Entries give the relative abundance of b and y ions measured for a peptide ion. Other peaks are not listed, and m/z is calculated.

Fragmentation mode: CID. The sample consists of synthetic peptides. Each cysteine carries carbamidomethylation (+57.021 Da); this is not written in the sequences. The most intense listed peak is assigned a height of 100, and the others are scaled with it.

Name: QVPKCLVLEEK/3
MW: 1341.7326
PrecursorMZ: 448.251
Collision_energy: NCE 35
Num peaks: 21
138.581 1 y2 2+
147.113 2 y1
228.134 7 b2
259.645 11 y4 2+
276.155 15 y2
309.179 4 y5 2+
363.702 4 b6 2+
365.721 1 y6 2+
405.198 45 y3
413.236 8 b7 2+
445.736 3 y7 2+
469.778 2 b8 2+
509.784 1 y8 2+
518.282 52 y4
534.299 7 b9 2+
558.310 100 y9 2+
598.821 7 b10 2+
607.844 2 y10 2+
617.350 11 y5
726.397 1 b6
730.435 1 y6

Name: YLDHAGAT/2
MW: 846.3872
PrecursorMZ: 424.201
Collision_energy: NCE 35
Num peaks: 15
120.066 1 y1
191.103 4 y2
277.155 33 b2
300.642 4 b5 2+
319.161 3 y4
342.669 1 y7 2+
364.672 8 b7 2+
392.182 10 b3
456.220 3 y5
529.241 6 b4
571.247 100 y6
600.278 6 b5
657.299 11 b6
684.331 13 y7
728.336 89 b7

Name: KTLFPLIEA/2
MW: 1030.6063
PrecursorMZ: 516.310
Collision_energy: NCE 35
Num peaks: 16
219.098 19 y2
230.150 2 b2
245.655 1 b4 2+
332.182 8 y3
343.234 9 b3
407.265 17 b7 2+
445.266 3 y4
471.787 96 b8 2+
490.302 57 b4
542.318 47 y5
587.355 3 b5
689.387 11 y6
700.439 17 b6
813.523 100 b7
903.519 2 y8
942.566 15 b8

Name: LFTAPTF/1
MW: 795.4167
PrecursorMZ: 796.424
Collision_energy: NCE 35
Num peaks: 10
261.160 1 b2
267.134 4 y2
362.207 3 b3
364.187 100 y3
433.245 6 b4
435.224 9 y4
530.297 2 b5
536.271 10 y5
631.345 14 b6
683.340 2 y6

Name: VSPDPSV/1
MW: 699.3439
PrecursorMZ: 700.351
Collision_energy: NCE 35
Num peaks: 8
284.160 2 b3
302.171 33 y3
399.187 2 b4
417.198 1 y4
496.240 5 b5
514.251 100 y5
583.272 5 b6
601.283 5 y6

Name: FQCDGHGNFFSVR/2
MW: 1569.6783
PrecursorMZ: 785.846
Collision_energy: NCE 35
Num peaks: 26
274.187 3 y2
276.134 16 b2
361.219 15 y3
436.165 7 b3
482.243 4 y8 2+
508.288 25 y4
510.754 7 y9 2+
551.192 12 b4
568.268 3 y10 2+
608.213 4 b5
648.283 89 y11 2+
655.356 23 y5
712.312 10 y12 2+
745.272 49 b6
769.399 26 y6
802.294 10 b7
826.421 100 y7
916.337 14 b8
963.480 32 y8
1020.501 62 y9
1063.405 15 b9
1135.528 32 y10
1210.474 16 b10
1295.559 44 y11
1297.505 4 b11
1396.574 11 b12

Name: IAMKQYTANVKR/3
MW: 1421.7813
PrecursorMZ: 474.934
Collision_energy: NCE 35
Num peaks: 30
175.119 9 y1
185.128 14 b2
201.645 3 y3 2+
258.666 4 y4 2+
294.185 5 y5 2+
303.214 9 y2
316.169 6 b3
344.709 6 y6 2+
368.197 3 b6 2+
402.282 12 y3
418.720 13 b7 2+
426.240 9 y7 2+
444.264 26 b4
454.239 11 b8 2+
490.270 7 y8 2+
511.260 2 b9 2+
516.325 18 y4
554.317 21 y9 2+
560.795 4 b10 2+
572.323 3 b5
587.362 19 y5
619.837 100 y10 2+
624.842 3 b11 2+
655.356 74 y11 2+
688.410 6 y6
735.386 3 b6
836.433 5 b7
851.473 4 y7
907.471 2 b8
979.532 3 y8

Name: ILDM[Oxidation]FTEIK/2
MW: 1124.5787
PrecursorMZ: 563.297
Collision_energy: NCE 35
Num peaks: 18
227.175 21 b2
245.647 1 y4 2+
260.197 11 y2
342.202 4 b3
389.239 10 y3
392.699 1 y6 2+
450.213 7 y7 2+
489.238 5 b4
490.287 13 y4
506.755 16 y8 2+
636.306 3 b5
637.356 8 y5
737.354 2 b6
784.391 8 y6
866.396 12 b7
899.418 100 y7
979.480 9 b8
1012.502 11 y8

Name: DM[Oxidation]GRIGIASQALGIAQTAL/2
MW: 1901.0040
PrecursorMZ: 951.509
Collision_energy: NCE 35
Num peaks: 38
304.187 3 y3
432.245 6 y4
459.229 2 b9 2+
476.192 6 b4
503.282 19 y5
558.777 1 b11 2+
589.276 12 b5
615.319 2 b12 2+
616.366 4 y6
643.830 5 b13 2+
646.298 6 b6
673.388 18 y7
700.372 13 b14 2+
735.890 12 b15 2+
759.382 32 b7
786.472 26 y8
791.967 7 y16 2+
799.920 20 b16 2+
820.478 44 y17 2+
830.419 35 b8
850.443 62 b17 2+
857.509 22 y9
885.962 88 b18 2+
893.996 21 y18 2+
917.451 12 b9
985.568 6 y10
1045.510 27 b10
1072.600 13 y11
1116.547 29 b11
1143.637 14 y12
1229.631 78 b12
1256.721 4 y13
1286.652 16 b13
1313.742 10 y14
1399.736 100 b14
1426.826 5 y15
1470.773 33 b15
1598.832 5 b16

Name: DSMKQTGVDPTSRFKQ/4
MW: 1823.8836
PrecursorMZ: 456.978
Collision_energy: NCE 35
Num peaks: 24
203.066 14 b2
288.496 4 y7 3+
326.838 11 y8 3+
346.158 7 b6 2+
359.861 7 y9 3+
374.668 7 b7 2+
378.868 4 y10 3+
383.714 4 y6 2+
412.551 7 y11 3+
422.240 4 y3
424.203 18 b8 2+
432.240 75 y7 2+
481.716 7 b9 2+
489.754 100 y8 2+
497.935 18 y13 3+
530.242 7 b10 2+
539.288 46 y9 2+
541.615 89 y14 3+
560.279 7 b15 3+
567.799 21 y10 2+
570.626 7 y15 3+
590.260 4 b5
618.323 14 y11 2+
748.329 7 b7

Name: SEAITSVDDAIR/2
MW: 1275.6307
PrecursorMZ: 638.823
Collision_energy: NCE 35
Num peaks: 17
217.082 15 b2
288.119 36 b3
359.240 3 y3
401.203 23 b4
438.725 3 y8 2+
474.267 9 y4
502.251 15 b5
530.785 8 y10 2+
589.283 45 b6
688.351 29 b7
775.394 49 y7
803.378 3 b8
876.442 100 y8
918.405 2 b9
989.442 17 b10
1060.563 16 y10
1102.526 5 b11

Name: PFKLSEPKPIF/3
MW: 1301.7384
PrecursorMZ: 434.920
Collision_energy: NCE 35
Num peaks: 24
166.086 38 y1
245.128 6 b2
279.170 3 y2
287.173 2 b5 2+
301.189 24 y5 2+
351.695 11 b6 2+
373.223 5 b3
376.223 9 y3
400.221 2 b7 2+
409.226 2 y7 2+
464.269 6 b8 2+
486.307 6 b4
504.318 3 y4
512.795 4 b9 2+
529.816 9 y9 2+
569.337 100 b10 2+
573.340 5 b5
601.371 45 y5
603.350 24 y10 2+
702.382 14 b6
799.435 1 b7
817.445 2 y7
927.530 3 b8
930.529 2 y8